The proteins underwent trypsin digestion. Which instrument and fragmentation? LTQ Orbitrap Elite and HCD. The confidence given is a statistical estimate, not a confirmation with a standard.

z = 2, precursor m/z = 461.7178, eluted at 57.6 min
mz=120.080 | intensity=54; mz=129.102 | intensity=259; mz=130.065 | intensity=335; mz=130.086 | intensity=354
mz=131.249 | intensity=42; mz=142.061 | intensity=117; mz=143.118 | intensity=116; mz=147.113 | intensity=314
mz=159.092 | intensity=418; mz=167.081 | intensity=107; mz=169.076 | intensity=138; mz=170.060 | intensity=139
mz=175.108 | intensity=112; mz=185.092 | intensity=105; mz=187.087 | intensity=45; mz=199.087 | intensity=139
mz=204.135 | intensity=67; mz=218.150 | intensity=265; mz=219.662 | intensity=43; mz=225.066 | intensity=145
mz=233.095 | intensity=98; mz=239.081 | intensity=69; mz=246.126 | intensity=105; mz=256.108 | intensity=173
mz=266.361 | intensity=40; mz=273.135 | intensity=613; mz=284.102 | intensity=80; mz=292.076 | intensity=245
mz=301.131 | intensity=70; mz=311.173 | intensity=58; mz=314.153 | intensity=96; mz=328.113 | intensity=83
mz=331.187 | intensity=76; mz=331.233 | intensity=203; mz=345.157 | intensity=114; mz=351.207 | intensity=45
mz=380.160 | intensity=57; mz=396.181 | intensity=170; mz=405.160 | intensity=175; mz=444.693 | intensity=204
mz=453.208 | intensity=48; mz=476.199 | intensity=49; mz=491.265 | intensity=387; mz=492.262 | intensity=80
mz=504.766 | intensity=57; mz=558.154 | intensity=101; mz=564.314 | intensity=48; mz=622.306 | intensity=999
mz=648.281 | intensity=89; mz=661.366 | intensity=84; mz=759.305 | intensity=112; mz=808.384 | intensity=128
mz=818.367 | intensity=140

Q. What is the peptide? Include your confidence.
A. NWMC[Carbamidomethyl]LAK
Chance of being right: 99%

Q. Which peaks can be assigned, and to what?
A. y1 147.113, y2 218.150, y3 331.233, y4 491.265, y5 622.306, y6 808.384, b2 301.131, y1-H2O 129.102, y1-NH3 130.086, y6-NH3(2+) 396.181, b2-NH3 284.102, a2 273.135, precursor-NH3(2+) 453.208, internal MC[Carbamidomethyl] 292.076, internal C[Carbamidomethyl]LA 345.157, internal MC[Carbamidomethyl]L 405.160, internal MC[Carbamidomethyl]LA 476.199, W immonium 159.092

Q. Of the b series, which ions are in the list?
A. b2.

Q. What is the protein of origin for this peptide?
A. Lysozyme C (LYZ, P61626), residues 45 to 51.